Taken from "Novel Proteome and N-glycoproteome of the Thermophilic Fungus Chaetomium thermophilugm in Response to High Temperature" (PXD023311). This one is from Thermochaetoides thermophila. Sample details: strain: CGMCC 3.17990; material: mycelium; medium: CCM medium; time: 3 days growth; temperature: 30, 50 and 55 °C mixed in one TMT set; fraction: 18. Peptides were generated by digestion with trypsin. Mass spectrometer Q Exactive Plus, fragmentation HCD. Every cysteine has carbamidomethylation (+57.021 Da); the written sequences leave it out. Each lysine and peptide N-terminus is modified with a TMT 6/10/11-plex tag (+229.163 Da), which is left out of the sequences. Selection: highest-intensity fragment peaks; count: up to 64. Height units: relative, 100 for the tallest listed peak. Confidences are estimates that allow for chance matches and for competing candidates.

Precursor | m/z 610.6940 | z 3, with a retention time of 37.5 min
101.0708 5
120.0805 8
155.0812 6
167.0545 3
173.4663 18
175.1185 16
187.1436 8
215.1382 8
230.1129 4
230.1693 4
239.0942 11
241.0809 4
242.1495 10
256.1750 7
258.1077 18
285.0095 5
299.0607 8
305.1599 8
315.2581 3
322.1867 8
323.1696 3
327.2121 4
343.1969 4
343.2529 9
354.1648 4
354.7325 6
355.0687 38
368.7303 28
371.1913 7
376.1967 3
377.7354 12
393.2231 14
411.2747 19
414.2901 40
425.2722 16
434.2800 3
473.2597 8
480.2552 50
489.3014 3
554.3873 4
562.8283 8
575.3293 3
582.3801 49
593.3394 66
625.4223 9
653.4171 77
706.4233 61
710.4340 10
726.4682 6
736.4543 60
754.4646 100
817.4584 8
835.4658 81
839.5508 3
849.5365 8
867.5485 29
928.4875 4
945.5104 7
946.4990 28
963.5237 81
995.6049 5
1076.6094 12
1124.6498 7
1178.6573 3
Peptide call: IAPAATLQEILSAFR
Confidence: very high
Modified residues: only the fixed ones; Formula: C81[13C]4H141N20[15N]O23; Calculated monoisotopic mass: 1829.0614 Da; Matched intensity: 81%; Protein match: Sec39 domain-containing protein (CTHT_0065010, G0SG47); Position in protein: 671-685; Order not fixed by the main ion series: P3-A4
Ion assignments: [(101.0708, "Q immonium"), (120.0805, "F immonium"), (175.1185, "y(1)"), (187.1436, "int. TL-CO"), (215.1382, "int. TL"), (230.1129, "int. QE-CO"), (230.1693, "intact tag"), (242.1495, "int. LQ"), (258.1077, "int. QE"), (305.1599, "y(2)-NH3"), (315.2581, "a(1)"), (322.1867, "y(2)"), (343.1969, "int. TLQ"), (343.2529, "b(1)"), (371.1913, "int. LQE"), (376.1967, "y(3)-NH3"), (393.2231, "y(3)"), (414.2901, "b(2)"), (473.2597, "y(8)-H2O(2+)"), (480.2552, "y(4)"), (554.3873, "a(4)"), (575.3293, "y(5)-H2O"), (582.3801, "b(4)"), (593.3394, "y(5)"), (625.4223, "a(5)"), (653.4171, "b(5)"), (706.4233, "y(6)"), (726.4682, "a(6)"), (736.4543, "b(6)-H2O"), (754.4646, "b(6)"), (817.4584, "y(7)-H2O"), (835.4658, "y(7)"), (839.5508, "a(7)"), (849.5365, "b(7)-H2O"), (867.5485, "b(7)"), (945.5104, "y(8)-H2O"), (946.4990, "y(8)-NH3"), (963.5237, "y(8)"), (995.6049, "b(8)"), (1076.6094, "y(9)"), (1124.6498, "b(9)")]